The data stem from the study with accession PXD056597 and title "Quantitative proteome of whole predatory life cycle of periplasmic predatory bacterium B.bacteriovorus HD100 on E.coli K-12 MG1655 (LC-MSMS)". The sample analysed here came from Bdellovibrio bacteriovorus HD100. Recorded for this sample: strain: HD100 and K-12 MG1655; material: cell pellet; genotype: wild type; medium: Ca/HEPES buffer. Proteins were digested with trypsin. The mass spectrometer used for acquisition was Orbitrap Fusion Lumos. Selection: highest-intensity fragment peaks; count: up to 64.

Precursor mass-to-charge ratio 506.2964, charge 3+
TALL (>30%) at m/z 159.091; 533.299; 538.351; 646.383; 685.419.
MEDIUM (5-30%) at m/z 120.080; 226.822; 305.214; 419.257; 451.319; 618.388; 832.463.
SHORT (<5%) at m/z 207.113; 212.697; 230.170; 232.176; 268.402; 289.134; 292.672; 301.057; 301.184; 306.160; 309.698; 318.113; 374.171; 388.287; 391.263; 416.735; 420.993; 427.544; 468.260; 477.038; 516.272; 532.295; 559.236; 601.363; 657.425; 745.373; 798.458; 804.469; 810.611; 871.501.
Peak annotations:
mz,ion
120.080,imm. F
159.091,imm. W
305.214,tag ion
391.263,a1
419.257,b1
451.319,y1
516.272,b2-NH3
533.299,b2
538.351,y2
618.388,a3
646.383,b3
685.419,y3
804.469,a4
832.463,b4
871.501,y4
Sequence: [TMTpro]-NNIWFSK[TMTpro]
Estimated confidence: 99%
Mods: a TMTpro tag on the N-terminus and a TMTpro tag on K7
Share of listed intensity explained: 83%
Backbone bonds with an ion: 6 of 6
Taxon: Bdellovibrio bacteriovorus
Neutral mass: 1515.867 Da
Residues the ladder does not order: none